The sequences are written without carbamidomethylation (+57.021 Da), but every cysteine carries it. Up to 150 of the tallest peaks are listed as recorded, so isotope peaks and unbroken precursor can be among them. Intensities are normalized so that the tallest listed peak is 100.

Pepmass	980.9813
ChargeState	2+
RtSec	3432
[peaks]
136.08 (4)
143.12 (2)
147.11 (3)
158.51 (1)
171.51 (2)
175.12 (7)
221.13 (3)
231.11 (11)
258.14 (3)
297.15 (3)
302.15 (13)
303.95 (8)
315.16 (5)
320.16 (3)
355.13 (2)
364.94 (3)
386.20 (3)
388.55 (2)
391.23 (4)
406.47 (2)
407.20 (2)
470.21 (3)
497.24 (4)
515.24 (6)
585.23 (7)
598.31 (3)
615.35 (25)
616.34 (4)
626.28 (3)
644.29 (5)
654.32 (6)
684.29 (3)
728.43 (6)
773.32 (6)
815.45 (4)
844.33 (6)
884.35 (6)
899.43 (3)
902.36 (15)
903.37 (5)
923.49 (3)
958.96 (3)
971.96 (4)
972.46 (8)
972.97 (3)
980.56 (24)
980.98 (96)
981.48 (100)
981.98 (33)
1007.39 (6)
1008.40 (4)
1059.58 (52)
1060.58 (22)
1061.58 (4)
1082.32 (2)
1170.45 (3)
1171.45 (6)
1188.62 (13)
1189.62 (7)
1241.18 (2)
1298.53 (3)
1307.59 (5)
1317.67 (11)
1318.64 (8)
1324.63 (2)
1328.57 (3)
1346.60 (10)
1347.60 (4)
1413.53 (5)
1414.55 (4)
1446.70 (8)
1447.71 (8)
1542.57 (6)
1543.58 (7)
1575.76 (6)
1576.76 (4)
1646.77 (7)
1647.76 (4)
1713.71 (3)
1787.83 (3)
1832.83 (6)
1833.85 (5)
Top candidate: KGEAEEEEPFSLPLTER
P(correct): 0.99
Modifications: none
Chemical formula: C85H133N21O32
Theoretical neutral mass: 1959.9426 Da
Precursor mass error: +2.8 ppm
Intensity explained: 72%
Backbone bonds with an ion: 11 of 16
From protein: Titin (Ttn, A2ASS6)
Residues: 16526-16542
Species: Mus musculus
Neutral mass: 1959.948 Da
Matched peaks: [(175.12, "y1"), (297.15, "b3-H2O"), (315.16, "b3"), (386.20, "b4"), (497.24, "b5-H2O"), (515.24, "b5"), (598.31, "y5-NH3"), (615.35, "y5"), (616.34, "y5 13C"), (626.28, "b6-H2O"), (644.29, "b6"), (728.43, "y6"), (773.32, "b7"), (815.45, "y7"), (884.35, "b8-H2O"), (902.36, "b8"), (903.37, "b8 13C"), (971.96, "p-H2O(2+)"), (972.46, "p-NH3(2+)"), (972.97, "p-NH3(2+) 13C"), (980.98, "p(2+)"), (981.48, "p(2+) 13C"), (981.98, "p(2+) 13C2"), (1059.58, "y9"), (1060.58, "y9 13C"), (1061.58, "y9 13C2"), (1188.62, "y10"), (1189.62, "y10 13C"), (1317.67, "y11"), (1328.57, "b12-H2O"), (1346.60, "b12"), (1347.60, "b12 13C"), (1446.70, "y12"), (1447.71, "y12 13C"), (1575.76, "y13"), (1576.76, "y13 13C"), (1646.77, "y14"), (1832.83, "y16")]
Another precursor seems to contribute: FTAVEDQYYCVDCYK [z=2] - y1 147.11, b3 320.16, y3 470.21, y4 585.23, y5 684.29, y6 844.33, y7 1007.39, y8 1170.45

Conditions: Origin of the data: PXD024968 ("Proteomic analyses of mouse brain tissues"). Derived from Mus musculus. Peptides were generated by digestion with trypsin. Fragmentation was carried out by HCD, with Q Exactive HF as the instrument.